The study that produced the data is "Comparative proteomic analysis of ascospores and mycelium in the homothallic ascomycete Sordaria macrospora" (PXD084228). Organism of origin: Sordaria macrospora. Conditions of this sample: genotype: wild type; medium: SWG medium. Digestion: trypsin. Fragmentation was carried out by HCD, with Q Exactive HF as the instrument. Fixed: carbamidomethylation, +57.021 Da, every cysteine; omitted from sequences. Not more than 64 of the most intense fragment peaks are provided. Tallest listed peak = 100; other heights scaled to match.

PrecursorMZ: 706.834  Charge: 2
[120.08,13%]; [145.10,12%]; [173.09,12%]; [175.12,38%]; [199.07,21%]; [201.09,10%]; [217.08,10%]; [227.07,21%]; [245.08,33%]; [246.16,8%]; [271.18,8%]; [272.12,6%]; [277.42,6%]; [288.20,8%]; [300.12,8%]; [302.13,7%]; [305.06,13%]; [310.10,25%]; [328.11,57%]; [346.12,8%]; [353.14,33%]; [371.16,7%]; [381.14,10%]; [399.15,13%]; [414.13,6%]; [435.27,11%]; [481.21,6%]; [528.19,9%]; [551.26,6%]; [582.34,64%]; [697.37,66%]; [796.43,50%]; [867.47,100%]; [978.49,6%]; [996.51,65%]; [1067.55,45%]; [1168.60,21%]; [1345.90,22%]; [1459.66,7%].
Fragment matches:
175.12 y1 +R
288.20 y2 +L
435.27 y3 +F
582.34 y4 +F
697.37 y5 +D
796.43 y6 +V
867.47 y7 +A
996.51 y8 +E
1067.55 y9 +A
1168.60 y10 +T
245.08 b2 +ED
346.12 b3 +T
271.18 y2-NH3
978.49 y8-H2O
227.07 b2-H2O
328.11 b3-H2O
399.15 b4-H2O
528.19 b5-H2O
217.08 a2
145.10 TA-CO internal
173.09 TA internal
201.09 AE internal
272.12 AEA internal
302.13 TAE internal
120.08 imm(F)
Suggested sequence: EDTAEAVDFFLR
Probability: 99%
Modifications: none
Bond coverage: 10 of 11
Residues the ladder does not order: E1-D2